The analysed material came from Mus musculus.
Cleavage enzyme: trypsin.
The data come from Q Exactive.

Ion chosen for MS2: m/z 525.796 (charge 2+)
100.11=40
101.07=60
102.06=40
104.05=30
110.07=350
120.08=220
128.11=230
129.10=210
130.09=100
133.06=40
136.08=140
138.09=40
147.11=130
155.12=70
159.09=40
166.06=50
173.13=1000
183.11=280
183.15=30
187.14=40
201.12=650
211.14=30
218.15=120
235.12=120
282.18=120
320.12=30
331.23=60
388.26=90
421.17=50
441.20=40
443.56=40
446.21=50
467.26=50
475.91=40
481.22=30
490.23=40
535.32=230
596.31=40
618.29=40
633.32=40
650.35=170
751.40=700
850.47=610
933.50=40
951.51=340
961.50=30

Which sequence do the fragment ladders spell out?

Precursor m/z = 525.796, charge = 2+, neutral mass = 1049.577 Da.

y series, reading in from the C-terminus, initial value water plus a proton (19.018):
y1 147.11: +128.09 = K
y2 218.15: +71.04 = A
y3 331.23: +113.08 = L/I
y4 388.26: +57.03 = G
y5 535.32: +147.06 = F
y6 650.35: +115.03 = D
y7 751.40: +101.05 = T
y8 850.47: +99.07 = V
y9 951.51: +101.04 = T
From the last y ion to the intact peptide (MH+): 99.07 = V

Record: peptide VTVTDFGLAK, matched; mass 1049.576 Da, calculated. The masses do not tell L from I, so that choice is not read from the ladders.

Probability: 99%
What each peak is: 147.11 [y1], 218.15 [y2], 331.23 [y3], 388.26 [y4], 535.32 [y5], 650.35 [y6], 751.40 [y7], 850.47 [y8], 951.51 [y9], 201.12 [b2], 129.10 [y1-H2O], 130.09 [y1-NH3], 633.32 [y6-NH3], 933.50 [y9-H2O], 467.26 [y9-H2O^2], 183.11 [b2-H2O], 282.18 [b3-H2O], 173.13 [a2], 320.12 [int(DFG)], 421.17 [int(TDFG)], 120.08 [imm F]